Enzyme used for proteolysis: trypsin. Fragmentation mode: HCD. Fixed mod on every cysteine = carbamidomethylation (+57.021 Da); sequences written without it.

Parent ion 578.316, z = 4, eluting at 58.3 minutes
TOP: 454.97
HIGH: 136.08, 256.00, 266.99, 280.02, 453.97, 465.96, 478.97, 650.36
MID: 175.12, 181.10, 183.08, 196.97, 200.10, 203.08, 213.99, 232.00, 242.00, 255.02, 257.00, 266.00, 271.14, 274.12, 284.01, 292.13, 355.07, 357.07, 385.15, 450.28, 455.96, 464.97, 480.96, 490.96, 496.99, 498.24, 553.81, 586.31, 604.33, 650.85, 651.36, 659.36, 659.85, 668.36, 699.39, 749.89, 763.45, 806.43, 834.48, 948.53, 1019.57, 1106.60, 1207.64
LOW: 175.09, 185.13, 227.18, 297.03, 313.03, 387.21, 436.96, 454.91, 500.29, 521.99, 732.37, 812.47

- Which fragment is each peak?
  y1	175.12
y3	450.28
y5	650.36
y6	763.45
y7	834.48
y8	948.53
y9	1019.57
y10	1106.60
y10^2	553.81
y11	1207.64
y11^2	604.33
y12^2	668.36
y13^2	749.89
y14^2	806.43
b2	200.10
b3	271.14
b6	586.31
b7	699.39
b8	812.47
y12-H2O^2	659.36
y12-NH3^2	659.85
b2-NH3	183.08
b4-NH3	385.15
int. AMA	274.12
int. AMAL	387.21
immonium Y	136.08

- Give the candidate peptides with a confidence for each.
  AQAMALLLYQTSANALAEFKR (confidence 99%)

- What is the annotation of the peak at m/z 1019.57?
  m/z 1019.57 is assigned as y9, that is, the last 9 residues (ANALAEFKR), charge 1+.

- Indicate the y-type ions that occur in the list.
  y1, y3, y5, y6, y7, y8, y9, y10, y11, y12, y13 and y14.

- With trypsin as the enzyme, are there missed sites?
  The enzyme failed to cut after K20, giving a count of 1.